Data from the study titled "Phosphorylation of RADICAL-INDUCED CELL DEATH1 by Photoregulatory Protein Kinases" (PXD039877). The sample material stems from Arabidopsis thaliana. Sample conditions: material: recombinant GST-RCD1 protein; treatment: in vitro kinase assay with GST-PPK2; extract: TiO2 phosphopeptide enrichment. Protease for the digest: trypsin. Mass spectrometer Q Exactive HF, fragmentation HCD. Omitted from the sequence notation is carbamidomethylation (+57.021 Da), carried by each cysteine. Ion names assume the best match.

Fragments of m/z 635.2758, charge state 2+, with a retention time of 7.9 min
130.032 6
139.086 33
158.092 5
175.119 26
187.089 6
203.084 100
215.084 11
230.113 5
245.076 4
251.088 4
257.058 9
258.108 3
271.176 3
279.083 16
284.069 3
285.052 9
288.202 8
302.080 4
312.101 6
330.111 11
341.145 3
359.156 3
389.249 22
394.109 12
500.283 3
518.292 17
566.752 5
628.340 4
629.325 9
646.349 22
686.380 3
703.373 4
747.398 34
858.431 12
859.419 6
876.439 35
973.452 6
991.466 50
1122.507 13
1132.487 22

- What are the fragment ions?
  y1-NH3: 158.092
y1: 175.119
b2-CH4SO: 215.084
internal-TQ: 230.113
internal-DE: 245.076
a2: 251.088
internal-QE: 258.108
y2-NH3: 271.176
b2: 279.083
y2: 288.202
b3-CH4SO: 330.111
internal-ETQ-H2O: 341.145
internal-ETQ: 359.156
y3: 389.249
b3: 394.109
y4-H2O: 500.283
y4: 518.292
y5-H2O: 628.340
y5-NH3: 629.325
y5: 646.349
y6: 747.398
y7-H2O: 858.431
y7-NH3: 859.419
y7: 876.439
y8-H2O: 973.452
y8: 991.466
y9: 1122.507

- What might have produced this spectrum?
  1. M[Oxidation]MDETQETLR [85%]
2. MM[Oxidation]DETQETLR [15%]

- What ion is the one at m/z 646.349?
  That peak, m/z 646.349, is y5: the last 5 residues (QETLR), charge 1+.

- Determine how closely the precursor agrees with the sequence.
  The mass error is -0.5 ppm, as the calculated m/z is 635.2761.